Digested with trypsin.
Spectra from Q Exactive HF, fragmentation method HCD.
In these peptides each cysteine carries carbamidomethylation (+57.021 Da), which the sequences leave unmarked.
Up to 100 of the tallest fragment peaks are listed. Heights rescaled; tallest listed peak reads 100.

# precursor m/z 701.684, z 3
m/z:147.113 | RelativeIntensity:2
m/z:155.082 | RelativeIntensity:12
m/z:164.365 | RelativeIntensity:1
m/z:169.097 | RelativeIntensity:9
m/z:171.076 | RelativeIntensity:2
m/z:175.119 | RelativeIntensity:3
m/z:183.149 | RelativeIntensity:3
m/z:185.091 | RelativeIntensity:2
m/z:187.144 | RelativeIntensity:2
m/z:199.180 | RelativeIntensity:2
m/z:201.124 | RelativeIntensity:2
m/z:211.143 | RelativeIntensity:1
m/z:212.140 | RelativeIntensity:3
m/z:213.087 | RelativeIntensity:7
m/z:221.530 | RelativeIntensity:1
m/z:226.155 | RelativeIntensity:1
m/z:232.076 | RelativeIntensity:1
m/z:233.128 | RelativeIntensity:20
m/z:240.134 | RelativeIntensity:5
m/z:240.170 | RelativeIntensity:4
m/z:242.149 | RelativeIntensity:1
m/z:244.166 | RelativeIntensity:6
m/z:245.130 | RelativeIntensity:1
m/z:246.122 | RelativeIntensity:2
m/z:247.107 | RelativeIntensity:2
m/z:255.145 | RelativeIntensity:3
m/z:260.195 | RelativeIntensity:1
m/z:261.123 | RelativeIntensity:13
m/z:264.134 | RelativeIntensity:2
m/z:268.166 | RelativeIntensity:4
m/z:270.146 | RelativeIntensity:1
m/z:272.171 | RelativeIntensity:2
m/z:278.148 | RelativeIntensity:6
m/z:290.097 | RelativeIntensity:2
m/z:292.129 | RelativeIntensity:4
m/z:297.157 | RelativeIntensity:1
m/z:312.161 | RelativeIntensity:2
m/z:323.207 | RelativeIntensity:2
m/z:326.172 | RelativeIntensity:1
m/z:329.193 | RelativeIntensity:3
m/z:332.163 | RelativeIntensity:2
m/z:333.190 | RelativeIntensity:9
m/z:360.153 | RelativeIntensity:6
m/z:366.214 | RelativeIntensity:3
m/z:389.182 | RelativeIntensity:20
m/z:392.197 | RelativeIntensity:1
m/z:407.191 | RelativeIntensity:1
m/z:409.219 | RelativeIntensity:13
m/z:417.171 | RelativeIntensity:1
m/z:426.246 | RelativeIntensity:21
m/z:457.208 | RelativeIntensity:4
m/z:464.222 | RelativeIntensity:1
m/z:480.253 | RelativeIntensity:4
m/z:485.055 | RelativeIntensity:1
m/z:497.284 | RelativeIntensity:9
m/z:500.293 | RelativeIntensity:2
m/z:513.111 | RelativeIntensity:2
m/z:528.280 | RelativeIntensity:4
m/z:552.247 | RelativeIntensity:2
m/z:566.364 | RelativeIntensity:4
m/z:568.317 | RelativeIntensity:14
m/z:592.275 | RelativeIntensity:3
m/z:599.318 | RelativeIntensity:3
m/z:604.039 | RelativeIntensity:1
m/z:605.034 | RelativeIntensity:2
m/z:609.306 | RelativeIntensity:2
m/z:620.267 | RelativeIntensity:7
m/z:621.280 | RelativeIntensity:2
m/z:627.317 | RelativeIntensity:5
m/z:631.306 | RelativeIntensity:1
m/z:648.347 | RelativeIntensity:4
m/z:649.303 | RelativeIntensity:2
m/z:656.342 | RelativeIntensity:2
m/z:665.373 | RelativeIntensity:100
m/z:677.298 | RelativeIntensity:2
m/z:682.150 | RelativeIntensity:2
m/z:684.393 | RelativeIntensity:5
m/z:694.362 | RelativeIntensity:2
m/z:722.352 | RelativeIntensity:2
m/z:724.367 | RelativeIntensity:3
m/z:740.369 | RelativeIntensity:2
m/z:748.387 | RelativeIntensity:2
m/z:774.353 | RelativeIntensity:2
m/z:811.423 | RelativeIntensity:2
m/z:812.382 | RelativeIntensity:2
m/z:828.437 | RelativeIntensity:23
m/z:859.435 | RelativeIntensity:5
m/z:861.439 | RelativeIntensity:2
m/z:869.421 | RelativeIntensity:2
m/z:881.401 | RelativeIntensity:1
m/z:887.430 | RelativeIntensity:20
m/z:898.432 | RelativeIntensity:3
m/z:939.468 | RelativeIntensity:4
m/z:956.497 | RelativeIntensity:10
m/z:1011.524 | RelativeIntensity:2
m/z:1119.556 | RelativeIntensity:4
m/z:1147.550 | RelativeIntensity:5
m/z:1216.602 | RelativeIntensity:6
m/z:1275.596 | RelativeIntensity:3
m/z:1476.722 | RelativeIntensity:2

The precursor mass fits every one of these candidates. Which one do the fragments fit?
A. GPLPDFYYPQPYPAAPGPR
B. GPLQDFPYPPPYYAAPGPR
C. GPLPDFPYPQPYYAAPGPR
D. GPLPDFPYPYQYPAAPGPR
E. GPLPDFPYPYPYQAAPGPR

Choose D, GPLPDFPYPYQYPAAPGPR. Ion matches (b and y): 15 for A, 8 for B, 15 for C, 20 for D and 18 for E.

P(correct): 99%
Fragment ions: 175.119 = y1 | 272.171 = y2 | 329.193 = y3 | 426.246 = y4 | 497.284 = y5 | 568.317 = y6 | 665.373 = y7 | 333.190 = y7(2+) | 828.437 = y8 | 956.497 = y9 | 1119.556 = y10 | 1216.602 = y11 | 1476.722 = y13 | 155.082 = b2 | 268.166 = b3 | 627.317 = b6 | 724.367 = b7 | 887.430 = b8 | 1147.550 = b10 | 1275.596 = b11 | 255.145 = y2-17 | 409.219 = y4-17 | 648.347 = y7-17 | 939.468 = y9-17 | 609.306 = b6-18 | 869.421 = b8-18 | 240.170 = a3 | 599.318 = a6 | 859.435 = a8 | 169.097 = internal PA | 183.149 = internal PL-28 | 185.091 = internal PD-28 | 211.143 = internal PL | 213.087 = internal PD | 233.128 = internal PY-28 | 240.134 = internal PAA | 245.130 = internal FP | 261.123 = internal PY | 264.134 = internal YQ-28 | 292.129 = internal YQ | 297.157 = internal AAPG | 326.172 = internal LPD | 332.163 = internal YPA | 360.153 = internal PDF | 389.182 = internal PYQ | 457.208 = internal PDFP | 552.247 = internal YPYQ | 620.267 = internal PDFPY